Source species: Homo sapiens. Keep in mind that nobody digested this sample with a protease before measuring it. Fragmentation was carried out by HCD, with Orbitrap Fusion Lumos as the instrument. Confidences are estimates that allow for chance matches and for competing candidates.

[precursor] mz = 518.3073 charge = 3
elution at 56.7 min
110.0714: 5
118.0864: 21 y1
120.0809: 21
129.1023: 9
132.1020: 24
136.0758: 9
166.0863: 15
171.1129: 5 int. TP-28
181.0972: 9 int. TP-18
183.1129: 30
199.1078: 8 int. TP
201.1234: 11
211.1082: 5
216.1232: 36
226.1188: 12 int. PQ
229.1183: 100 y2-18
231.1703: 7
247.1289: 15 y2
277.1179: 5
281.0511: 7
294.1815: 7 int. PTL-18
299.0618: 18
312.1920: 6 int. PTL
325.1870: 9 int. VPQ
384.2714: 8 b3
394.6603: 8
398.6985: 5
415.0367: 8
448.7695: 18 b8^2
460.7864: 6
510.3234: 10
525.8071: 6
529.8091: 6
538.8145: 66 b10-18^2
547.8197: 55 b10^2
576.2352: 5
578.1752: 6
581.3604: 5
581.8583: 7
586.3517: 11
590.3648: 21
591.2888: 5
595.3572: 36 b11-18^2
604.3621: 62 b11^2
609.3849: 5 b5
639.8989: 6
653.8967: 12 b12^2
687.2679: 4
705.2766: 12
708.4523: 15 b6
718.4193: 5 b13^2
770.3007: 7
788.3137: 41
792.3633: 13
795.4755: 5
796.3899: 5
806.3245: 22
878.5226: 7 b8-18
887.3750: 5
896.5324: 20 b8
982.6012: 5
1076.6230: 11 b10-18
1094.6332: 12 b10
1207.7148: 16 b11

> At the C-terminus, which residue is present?
V, that is, valine.

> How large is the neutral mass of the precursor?
1551.900 Da. Working: subtract the proton mass 1.00728 from the m/z, then multiply by 3.

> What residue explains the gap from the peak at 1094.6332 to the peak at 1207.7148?
Subtraction gives 113.0816, which matches the residue mass of leucine or isoleucine (L/I) (113.0841).

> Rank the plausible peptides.
RKVPQVSTPTLVEV, confident